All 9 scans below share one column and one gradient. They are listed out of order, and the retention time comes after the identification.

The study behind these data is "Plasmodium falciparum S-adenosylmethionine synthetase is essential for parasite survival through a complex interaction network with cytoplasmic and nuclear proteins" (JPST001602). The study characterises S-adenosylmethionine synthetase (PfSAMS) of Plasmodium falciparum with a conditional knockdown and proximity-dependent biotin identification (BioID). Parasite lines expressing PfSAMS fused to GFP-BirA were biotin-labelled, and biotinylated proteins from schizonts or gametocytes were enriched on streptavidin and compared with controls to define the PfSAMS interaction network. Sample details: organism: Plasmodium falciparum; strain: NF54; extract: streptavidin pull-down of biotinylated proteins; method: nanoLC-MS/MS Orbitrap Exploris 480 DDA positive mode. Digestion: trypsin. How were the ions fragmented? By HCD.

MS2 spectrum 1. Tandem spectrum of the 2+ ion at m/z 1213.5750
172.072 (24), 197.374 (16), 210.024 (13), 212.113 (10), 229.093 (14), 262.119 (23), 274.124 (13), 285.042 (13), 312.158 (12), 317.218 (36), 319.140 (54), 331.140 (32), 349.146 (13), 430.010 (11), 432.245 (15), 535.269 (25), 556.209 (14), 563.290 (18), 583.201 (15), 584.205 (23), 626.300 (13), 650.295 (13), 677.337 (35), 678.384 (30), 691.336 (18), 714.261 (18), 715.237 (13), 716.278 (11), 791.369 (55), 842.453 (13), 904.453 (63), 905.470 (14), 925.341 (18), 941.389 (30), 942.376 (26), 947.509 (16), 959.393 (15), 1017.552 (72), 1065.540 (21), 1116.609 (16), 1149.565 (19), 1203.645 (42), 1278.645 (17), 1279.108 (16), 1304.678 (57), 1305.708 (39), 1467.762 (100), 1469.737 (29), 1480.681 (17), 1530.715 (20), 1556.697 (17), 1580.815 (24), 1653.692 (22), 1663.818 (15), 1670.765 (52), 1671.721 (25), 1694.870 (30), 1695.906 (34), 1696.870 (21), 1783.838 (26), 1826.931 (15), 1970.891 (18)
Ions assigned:
mz,ion
317.22,y3 +GIK
432.25,y4 +D
563.29,y5 +M
677.34,y6 +N
791.37,y7 +N
904.45,y8 +L
1017.55,y9 +L
1116.61,y10 +V
1203.65,y11 +S
1304.68,y12 +T
1467.76,y13 +Y
1580.82,y14 +I
1694.87,y15 +N
959.39,b8
583.20,b5-H2O
584.21,b5-NH3
714.26,b6-H2O
715.24,b6-NH3
941.39,b8-H2O
942.38,b8-NH3
229.09,NN internal
Possible sequences:
1. EENNNMNIYTSVLLNNMDGIK (prob. 0.99)
Eluted at 39.9 min

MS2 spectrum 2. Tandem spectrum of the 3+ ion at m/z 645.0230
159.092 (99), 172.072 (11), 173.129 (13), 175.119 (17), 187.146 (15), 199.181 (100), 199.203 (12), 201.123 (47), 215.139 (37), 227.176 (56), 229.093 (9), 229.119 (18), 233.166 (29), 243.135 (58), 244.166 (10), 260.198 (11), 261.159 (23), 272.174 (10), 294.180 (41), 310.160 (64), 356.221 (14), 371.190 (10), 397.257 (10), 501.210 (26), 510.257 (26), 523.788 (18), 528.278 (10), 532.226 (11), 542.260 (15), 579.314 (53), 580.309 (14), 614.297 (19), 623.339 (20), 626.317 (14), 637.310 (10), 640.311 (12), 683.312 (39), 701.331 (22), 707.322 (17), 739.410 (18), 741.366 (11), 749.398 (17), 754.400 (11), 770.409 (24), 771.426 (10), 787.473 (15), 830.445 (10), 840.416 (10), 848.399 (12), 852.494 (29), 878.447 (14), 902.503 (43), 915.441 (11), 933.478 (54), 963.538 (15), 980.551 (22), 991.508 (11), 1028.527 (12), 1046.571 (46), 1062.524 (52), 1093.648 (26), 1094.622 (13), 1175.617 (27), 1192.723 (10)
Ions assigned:
mz,ion
260.20,y2 +LK
397.26,y3 +H
626.32,y5 +ND
739.41,y6 +L
852.49,y7 +I
980.55,y8 +Q
1093.65,y9 +I
1192.72,y10 +V
229.12,b2 +VE
741.37,b7
840.42,b8 +V
963.54,y8-NH3
201.12,a2
Possible sequences:
1. VEGNINNVIQILNDHLK (prob. 0.99)
Likely also present: ILEYFISEFK (2+), giving b2 227.18, y2 294.18, b3 356.22, y4 510.26, y5 623.34, y6 770.41, y7 933.48, y8 1062.52
Eluted at 39.2 min

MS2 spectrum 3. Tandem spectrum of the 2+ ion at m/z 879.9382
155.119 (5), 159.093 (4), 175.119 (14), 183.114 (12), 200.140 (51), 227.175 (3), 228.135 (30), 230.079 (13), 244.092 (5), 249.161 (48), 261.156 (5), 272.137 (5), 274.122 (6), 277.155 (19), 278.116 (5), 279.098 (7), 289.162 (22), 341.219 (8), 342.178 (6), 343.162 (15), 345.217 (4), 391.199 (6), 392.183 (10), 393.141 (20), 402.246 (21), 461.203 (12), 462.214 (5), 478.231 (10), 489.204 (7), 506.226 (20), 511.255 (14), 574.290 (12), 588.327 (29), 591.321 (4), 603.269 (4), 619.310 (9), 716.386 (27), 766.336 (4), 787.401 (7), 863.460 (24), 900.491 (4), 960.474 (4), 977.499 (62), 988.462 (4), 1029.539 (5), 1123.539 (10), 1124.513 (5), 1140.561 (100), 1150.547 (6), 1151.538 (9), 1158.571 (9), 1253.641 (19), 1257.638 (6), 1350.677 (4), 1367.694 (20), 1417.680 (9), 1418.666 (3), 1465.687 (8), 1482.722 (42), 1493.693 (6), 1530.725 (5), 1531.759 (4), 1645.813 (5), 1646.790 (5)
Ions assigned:
mz,ion
175.12,y1 +R
289.16,y2 +N
402.25,y3 +I
588.33,y4 +W
716.39,y5 +Q
863.46,y6 +F
977.50,y7 +N
1140.56,y8 +Y
1253.64,y9 +L
1367.69,y10 +N
1482.72,y11 +D
277.16,b2 +IY
392.18,b3 +D
506.23,b4 +N
619.31,b5 +L
272.14,y2-NH3
960.47,y7-NH3
1123.54,y8-NH3
1465.69,y11-NH3
489.20,b4-NH3
249.16,a2
478.23,a4
230.08,DN internal
278.12,YN internal
279.10,YD internal
343.16,DNL internal
391.20,NLY internal
393.14,YDN internal
462.21,FQW internal
159.09,imm(W)
Possible sequences:
1. IYDNLYNFQWINR (prob. 0.99)
Likely also present: NILC(+57.02)VEELYISYNK (2+), giving b2 228.14, y2 261.16, b3 341.22, y4 511.26, y6 787.40, y7 900.49, y9 1158.57, y10 1257.64
Eluted at 37.1 min

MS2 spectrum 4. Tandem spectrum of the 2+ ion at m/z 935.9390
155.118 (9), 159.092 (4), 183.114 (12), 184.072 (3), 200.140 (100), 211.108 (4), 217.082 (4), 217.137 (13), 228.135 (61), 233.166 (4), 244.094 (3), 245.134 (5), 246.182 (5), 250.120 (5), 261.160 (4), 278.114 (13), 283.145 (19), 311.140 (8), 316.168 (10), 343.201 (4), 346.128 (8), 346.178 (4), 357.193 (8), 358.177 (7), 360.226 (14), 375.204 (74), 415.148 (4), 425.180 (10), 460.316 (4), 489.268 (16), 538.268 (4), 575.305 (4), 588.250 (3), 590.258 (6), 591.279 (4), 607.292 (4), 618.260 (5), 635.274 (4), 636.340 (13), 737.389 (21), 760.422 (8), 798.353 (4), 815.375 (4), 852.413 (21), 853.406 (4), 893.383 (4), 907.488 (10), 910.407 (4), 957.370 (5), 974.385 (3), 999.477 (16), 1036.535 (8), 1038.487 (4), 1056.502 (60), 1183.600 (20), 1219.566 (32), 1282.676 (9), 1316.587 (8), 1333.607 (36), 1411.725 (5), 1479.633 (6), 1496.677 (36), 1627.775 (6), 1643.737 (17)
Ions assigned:
mz,ion
246.18,y2 +VK
360.23,y3 +N
489.27,y4 +E
636.34,y5 +F
737.39,y6 +T
852.41,y7 +D
999.48,y8 +F
1056.50,y9 +G
1219.57,y10 +Y
1333.61,y11 +N
1496.68,y12 +Y
1643.74,y13 +F
228.14,b2 +NL
375.20,b3 +F
538.27,b4 +Y
815.38,b6 +NY
343.20,y3-NH3
1038.49,y9-H2O
1316.59,y11-NH3
1479.63,y12-NH3
211.11,b2-NH3
357.19,b3-H2O
358.18,b3-NH3
798.35,b6-NH3
200.14,a2
217.08,DT internal
233.17,LF-CO internal
244.09,EN internal
250.12,YN-CO internal
261.16,LF internal
278.11,YN internal
283.15,FY-CO internal
311.14,FY internal
425.18,FYN internal
588.25,FYNY internal
Possible sequences:
1. NLFYNYGFDTFENVK (prob. 0.99)
Eluted at 38.0 min

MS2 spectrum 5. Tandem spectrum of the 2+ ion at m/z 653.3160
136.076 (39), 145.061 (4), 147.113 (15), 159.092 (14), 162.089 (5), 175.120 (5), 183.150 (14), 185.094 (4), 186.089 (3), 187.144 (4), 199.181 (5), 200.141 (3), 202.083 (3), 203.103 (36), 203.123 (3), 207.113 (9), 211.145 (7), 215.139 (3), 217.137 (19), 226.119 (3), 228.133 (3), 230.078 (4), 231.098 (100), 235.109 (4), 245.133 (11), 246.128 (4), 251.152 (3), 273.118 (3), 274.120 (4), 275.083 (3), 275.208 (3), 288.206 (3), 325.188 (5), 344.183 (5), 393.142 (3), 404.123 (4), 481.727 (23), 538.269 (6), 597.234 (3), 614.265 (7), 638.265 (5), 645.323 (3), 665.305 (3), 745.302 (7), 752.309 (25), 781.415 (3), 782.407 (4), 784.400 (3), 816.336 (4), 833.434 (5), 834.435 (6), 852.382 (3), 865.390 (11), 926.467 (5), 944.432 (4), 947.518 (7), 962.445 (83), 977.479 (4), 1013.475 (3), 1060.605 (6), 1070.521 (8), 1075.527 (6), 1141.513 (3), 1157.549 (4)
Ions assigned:
mz,ion
147.11,y1 +K
638.27,y5
752.31,y6 +N
865.39,y7 +I
962.45,y8 +P
481.73,y8++
1075.53,y9 +I
538.27,y9++
231.10,b2 +TE
344.18,b3 +I
200.14,y2-H2O
944.43,y8-H2O
1141.51,b10-H2O
203.10,a2
183.15,IP-CO internal
211.15,IP internal
228.13,IN internal
275.08,NC(+57.02) internal
325.19,PIN internal
404.12,NC(+57.02)E internal
614.27,PINC(+57.02)E internal
745.30,PINC(+57.02)EM internal
Possible sequences:
1. TEIPINC(+57.02)EMAK (prob. 0.99)
Eluted at 24.8 min

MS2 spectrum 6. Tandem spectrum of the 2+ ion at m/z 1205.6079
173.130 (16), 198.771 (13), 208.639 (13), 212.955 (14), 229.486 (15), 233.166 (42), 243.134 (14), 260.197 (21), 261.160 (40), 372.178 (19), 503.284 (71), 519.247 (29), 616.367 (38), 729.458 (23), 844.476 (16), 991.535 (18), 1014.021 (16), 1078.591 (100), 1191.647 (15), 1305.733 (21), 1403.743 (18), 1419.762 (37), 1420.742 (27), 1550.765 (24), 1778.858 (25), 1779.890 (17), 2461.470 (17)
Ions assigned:
mz,ion
260.20,y2 +IK
503.28,y4 +NE
616.37,y5 +I
729.46,y6 +I
844.48,y7 +D
991.54,y8 +F
1078.59,y9 +S
1191.65,y10 +I
1419.76,y12 +NN
1550.77,y13 +M
1778.86,y15 +NN
261.16,b2 +FL
519.25,b4 +EE
233.17,a2
243.13,LE internal
372.18,LEE internal
Possible sequences:
1. FLEELNNMNNISFDIINEIK (prob. 0.99)
Eluted at 45.9 min

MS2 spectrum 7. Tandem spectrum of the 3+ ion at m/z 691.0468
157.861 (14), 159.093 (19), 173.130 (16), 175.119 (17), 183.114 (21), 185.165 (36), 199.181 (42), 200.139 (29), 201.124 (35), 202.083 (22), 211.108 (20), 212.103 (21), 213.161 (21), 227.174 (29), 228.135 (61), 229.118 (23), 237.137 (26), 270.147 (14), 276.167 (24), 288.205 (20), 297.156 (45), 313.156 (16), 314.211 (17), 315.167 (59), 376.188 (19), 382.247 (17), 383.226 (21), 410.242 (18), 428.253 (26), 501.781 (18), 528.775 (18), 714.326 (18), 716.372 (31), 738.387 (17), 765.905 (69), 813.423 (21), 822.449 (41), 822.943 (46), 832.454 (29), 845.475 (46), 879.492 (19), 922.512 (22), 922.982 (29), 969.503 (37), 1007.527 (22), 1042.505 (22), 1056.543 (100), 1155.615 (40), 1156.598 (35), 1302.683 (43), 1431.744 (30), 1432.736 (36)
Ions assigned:
mz,ion
175.12,y1 +R
276.17,y2 +T
832.45,y7
969.50,y8 +H
1056.54,y9 +S
528.78,y9++
1155.62,y10 +V
1302.68,y11 +F
1431.74,y12 +E
716.37,y12++
765.91,y13++ +V
822.45,y14++ +L
922.51,y16++ +SL
228.14,b2 +IN
315.17,b3 +S
428.25,b4 +L
813.42,y14-H2O++
211.11,b2-NH3
297.16,b3-H2O
410.24,b4-H2O
200.14,a2
173.13,SL-CO internal
183.11,SL-H2O internal
185.17,LV-CO internal
199.18,LL-CO internal
201.12,SL internal
202.08,NS internal
213.16,LV internal
227.17,LL internal
229.12,VE internal
314.21,SLL internal
376.19,VEF internal
1432.74,y12 isotope
Possible sequences:
1. INSLLVEFVSHNVITETR (prob. 0.99)
Eluted at 40.9 min

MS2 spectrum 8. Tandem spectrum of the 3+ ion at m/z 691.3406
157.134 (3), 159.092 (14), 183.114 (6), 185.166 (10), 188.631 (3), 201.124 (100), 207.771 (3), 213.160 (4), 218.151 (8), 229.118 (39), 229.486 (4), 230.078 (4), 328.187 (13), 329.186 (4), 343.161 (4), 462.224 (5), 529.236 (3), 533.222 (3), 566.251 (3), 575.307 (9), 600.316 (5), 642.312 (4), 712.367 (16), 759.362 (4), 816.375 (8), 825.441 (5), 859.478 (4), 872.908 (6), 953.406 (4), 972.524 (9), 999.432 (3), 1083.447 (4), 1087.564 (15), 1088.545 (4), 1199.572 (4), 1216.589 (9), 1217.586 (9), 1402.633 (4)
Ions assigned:
mz,ion
218.15,y2 +AK
462.22,y4 +DE
575.31,y5 +I
712.37,y6 +H
825.44,y7 +L
972.52,y8 +F
1087.56,y9 +D
1216.59,y10 +E
816.38,y13++ +DNW
872.91,y14++ +L
229.12,b2 +DI
328.19,b3 +V
329.19,y3-H2O
1199.57,y10-NH3
1083.45,b9-NH3
201.12,a2
185.17,IV-CO internal
213.16,IV internal
230.08,DN internal
343.16,LDN internal
159.09,imm(W)
1217.59,y10 isotope
Possible sequences:
1. DIVLDNWEDFLHIDEAK (prob. 0.99)
Eluted at 43.5 min

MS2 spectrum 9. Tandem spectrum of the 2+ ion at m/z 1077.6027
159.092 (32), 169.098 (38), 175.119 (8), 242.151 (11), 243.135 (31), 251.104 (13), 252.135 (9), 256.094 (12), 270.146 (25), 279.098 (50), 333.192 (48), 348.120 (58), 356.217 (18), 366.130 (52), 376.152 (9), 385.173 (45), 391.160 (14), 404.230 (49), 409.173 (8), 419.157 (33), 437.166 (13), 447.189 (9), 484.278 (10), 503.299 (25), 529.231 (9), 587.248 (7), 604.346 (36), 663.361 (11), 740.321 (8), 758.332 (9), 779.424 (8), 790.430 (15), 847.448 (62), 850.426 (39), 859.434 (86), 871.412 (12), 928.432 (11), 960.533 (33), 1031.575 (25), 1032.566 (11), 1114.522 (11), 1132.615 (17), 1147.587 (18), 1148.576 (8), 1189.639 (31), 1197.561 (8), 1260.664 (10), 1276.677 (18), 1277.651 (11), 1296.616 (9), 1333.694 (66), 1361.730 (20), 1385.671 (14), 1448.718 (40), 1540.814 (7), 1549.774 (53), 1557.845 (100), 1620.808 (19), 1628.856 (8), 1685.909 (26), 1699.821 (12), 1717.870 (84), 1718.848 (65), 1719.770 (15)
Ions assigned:
mz,ion
175.12,y1 +R
663.36,y5
1147.59,y9
1260.66,y10 +L
1361.73,y11 +T
1557.85,y13 +PV
779.42,y13++
1628.86,y14 +A
1685.91,y15 +G
243.14,b2 +LE
356.22,b3 +L
1540.81,y13-NH3
Possible sequences:
1. LELLGAPVTLNQEIFNNIR (prob. 0.99)
Likely also present: YDSAPATDGSGTALGWTVAWK (2+), giving b2 279.10, y2 333.19, b3 366.13, y3 404.23, b4 437.17, y4 503.30, y5 604.35, y6 790.43, y7 847.45, y8 960.53, y9 1031.58, y10 1132.62, y11 1189.64, y12 1276.68, y13 1333.69, y14 1448.72, y15 1549.77, y16 1620.81
Eluted at 44.2 min